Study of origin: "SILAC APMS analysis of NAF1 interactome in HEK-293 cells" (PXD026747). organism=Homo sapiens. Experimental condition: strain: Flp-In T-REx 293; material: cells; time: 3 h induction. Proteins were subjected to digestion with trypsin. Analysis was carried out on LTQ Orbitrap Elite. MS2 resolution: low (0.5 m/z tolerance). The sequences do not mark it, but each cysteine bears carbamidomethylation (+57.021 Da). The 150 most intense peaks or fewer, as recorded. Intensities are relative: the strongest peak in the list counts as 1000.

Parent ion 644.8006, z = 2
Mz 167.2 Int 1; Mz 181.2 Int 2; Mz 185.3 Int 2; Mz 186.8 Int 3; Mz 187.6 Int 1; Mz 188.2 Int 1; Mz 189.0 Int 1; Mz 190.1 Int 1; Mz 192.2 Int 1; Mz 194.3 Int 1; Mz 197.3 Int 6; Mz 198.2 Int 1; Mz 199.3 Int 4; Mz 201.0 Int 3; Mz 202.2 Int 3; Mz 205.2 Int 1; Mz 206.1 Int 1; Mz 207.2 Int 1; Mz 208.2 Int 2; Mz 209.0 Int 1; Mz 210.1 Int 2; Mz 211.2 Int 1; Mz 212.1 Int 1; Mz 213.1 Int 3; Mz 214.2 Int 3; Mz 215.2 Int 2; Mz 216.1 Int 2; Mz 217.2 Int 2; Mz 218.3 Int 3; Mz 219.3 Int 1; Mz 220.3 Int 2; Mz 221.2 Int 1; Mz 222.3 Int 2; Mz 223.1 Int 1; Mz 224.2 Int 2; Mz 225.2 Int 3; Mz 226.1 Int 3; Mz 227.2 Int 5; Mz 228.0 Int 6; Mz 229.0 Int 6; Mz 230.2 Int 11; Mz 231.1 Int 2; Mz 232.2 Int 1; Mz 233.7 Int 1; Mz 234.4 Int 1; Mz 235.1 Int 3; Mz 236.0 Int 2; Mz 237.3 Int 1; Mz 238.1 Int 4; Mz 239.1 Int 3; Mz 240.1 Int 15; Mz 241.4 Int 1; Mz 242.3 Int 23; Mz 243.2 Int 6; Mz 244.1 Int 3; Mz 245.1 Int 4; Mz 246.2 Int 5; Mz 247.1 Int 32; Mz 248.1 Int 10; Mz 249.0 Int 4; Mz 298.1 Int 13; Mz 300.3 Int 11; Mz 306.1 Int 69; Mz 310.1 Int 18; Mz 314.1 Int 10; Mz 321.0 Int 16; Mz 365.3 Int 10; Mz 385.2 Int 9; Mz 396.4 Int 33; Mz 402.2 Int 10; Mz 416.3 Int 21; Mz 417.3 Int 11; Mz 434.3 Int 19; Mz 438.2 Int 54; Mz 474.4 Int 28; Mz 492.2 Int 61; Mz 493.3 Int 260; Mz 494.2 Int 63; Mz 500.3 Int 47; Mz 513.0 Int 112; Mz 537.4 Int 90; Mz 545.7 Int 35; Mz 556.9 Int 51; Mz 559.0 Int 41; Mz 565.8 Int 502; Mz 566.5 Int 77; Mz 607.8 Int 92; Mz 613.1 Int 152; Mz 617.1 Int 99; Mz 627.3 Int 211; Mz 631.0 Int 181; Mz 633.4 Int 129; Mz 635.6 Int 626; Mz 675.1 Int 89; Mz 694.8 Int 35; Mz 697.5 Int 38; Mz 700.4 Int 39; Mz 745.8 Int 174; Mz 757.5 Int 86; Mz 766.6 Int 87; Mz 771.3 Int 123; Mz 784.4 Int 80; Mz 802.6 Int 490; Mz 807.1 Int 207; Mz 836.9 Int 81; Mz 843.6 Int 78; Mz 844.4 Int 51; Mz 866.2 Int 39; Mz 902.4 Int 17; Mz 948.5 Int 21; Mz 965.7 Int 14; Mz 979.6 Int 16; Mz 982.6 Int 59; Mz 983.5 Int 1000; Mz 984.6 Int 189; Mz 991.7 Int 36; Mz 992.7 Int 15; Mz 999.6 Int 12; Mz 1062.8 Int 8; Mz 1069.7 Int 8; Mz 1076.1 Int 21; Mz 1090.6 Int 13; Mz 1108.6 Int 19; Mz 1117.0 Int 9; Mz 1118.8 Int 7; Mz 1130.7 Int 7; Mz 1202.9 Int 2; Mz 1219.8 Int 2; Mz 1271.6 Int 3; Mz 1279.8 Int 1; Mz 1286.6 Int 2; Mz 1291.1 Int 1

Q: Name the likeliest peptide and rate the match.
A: SAM[Oxidation]PEGYVQER[Label:13C(6)]
Confidence: 99%

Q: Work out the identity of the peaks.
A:
- 306.1: b3
- 438.2: y3
- 492.2: y8^2
- 537.4: y4
- 556.9: y9-18^2
- 565.8: y9^2
- 635.6: precursor-18^2
- 700.4: y5
- 757.5: y6
- 983.5: y8
- 984.6: y8 isotope

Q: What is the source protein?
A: Green fluorescent protein (GFP, P42212, Aequorea victoria), residues 86 to 96.

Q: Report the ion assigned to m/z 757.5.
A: What appears at m/z 757.5 is y6, namely the last 6 residues (GYVQER), charge 1+.

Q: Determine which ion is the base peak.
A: m/z 983.5 is labelled y8, which refers to the last 8 residues (PEGYVQER), charge 1+.